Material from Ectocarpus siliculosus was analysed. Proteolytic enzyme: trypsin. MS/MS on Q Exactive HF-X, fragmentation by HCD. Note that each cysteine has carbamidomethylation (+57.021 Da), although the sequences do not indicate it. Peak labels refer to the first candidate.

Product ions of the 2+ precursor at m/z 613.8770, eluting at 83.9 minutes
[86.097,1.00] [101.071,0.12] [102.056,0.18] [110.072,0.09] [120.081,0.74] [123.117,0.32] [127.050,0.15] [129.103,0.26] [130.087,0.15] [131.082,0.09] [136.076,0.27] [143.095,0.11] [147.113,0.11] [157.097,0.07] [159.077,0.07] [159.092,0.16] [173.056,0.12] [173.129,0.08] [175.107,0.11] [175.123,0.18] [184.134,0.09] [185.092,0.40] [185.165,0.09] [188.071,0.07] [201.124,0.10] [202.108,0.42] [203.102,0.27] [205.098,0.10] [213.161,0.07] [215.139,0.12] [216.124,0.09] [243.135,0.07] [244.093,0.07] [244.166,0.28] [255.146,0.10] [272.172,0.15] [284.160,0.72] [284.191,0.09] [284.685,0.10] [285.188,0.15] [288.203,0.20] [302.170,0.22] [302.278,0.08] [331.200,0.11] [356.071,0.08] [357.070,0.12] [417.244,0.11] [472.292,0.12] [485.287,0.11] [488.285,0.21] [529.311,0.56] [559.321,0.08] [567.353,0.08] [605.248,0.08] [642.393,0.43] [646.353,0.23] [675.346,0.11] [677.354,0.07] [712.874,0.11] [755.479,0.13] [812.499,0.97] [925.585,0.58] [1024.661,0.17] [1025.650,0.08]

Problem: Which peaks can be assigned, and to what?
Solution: [(86.097, "imm(L/I)"), (812.499, "y8"), (284.160, "b3-H2O"), (925.585, "y9"), (529.311, "y5"), (642.393, "y6"), (185.092, "b2-H2O"), (203.102, "b2"), (302.170, "b3"), (1024.661, "y10"), (272.172, "y2"), (755.479, "b8"), (472.292, "y4"), (175.107, "a2"), (255.146, "y2-NH3"), (201.124, "internal TV"), (185.165, "internal VL-CO"), (567.353, "b6-H2O"), (173.129, "internal TV-CO"), (213.161, "internal VL")]

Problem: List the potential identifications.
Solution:
1) TTVLGLLGSLPR (prob. 0.99)

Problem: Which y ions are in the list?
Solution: y2, y4, y5, y6, y8, y9 and y10.

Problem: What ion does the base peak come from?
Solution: The annotation at m/z 86.097 is imm(L/I), which stands for the immonium ion of leucine or isoleucine.

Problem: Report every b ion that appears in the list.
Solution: b2, b3 and b8.